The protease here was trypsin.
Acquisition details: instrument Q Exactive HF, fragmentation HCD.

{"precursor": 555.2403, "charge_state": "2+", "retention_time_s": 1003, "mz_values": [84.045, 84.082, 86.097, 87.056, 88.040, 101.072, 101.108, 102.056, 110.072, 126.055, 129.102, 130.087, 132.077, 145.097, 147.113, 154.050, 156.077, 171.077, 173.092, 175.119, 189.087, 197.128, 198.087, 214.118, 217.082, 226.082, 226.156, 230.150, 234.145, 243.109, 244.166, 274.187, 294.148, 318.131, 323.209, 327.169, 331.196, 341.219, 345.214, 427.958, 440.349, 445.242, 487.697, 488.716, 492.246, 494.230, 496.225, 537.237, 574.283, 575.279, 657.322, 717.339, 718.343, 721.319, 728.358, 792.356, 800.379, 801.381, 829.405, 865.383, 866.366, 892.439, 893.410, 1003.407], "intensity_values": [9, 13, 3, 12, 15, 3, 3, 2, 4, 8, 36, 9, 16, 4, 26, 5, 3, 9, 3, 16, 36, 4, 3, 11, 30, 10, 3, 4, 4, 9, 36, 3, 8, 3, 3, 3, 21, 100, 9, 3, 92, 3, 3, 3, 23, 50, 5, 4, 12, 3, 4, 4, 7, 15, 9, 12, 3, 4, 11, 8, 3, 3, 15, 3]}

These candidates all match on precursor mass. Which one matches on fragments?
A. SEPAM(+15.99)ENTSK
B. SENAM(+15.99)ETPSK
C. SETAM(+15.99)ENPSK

Best fit: C

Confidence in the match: very likely, 90%
Explained peaks:
| m/z | ion |
|---|---|
| 84.045 | imm. E-H2O |
| 84.082 | imm. K-NH3 |
| 87.056 | imm. N |
| 101.108 | imm. K |
| 102.056 | imm. E |
| 129.102 | y1-H2O |
| 130.087 | y1-NH3 |
| 147.113 | y1 |
| 189.087 | a2 |
| 217.082 | b2 |
| 234.145 | y2 |
| 318.131 | b3 |
| 331.196 | y3 |
| 445.242 | y4 |
| 574.283 | y5 |
| 657.322 | y6-CH4SO |
| 721.319 | y6 |
| 728.358 | y7-CH4SO |
| 792.356 | y7 |
| 829.405 | y8-CH4SO |
| 893.410 | y8 |